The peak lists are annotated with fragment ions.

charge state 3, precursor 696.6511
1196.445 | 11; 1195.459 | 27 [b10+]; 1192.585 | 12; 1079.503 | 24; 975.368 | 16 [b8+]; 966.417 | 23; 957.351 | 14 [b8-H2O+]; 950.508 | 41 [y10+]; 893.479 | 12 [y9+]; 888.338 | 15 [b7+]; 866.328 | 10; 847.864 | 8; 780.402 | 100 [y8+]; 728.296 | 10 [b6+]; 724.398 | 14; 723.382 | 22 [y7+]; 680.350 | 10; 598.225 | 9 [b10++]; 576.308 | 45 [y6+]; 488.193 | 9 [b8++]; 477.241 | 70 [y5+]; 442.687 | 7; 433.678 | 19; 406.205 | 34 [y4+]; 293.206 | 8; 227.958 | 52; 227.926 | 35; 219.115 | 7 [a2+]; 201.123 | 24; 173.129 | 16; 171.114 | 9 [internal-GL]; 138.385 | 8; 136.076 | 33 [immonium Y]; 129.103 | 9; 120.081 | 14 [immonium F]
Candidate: M[+15.9949]VEHSQC[+57.0215]SYGLGFVASGSR, 0.99
Elemental formula: C87H134N26O30S2 | Theoretical neutral mass: 2086.9201 Da | Precursor mass error: +5.5 ppm | Cleavages seen: 10 of 18 | Taxon: Heterocephalus glaber | Neutral mass: 2086.931 Da | Order taken from the database: M1-Q6, S16-R19

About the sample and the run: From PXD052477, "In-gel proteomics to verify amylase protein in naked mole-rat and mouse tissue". Species listed for the study: Mus musculus and Heterocephalus glaber. Experimental condition: extract: in-gel tryptic digest. Protein cleavage by trypsin. Peptides were fragmented with HCD and the spectra were recorded on Orbitrap Exploris 480.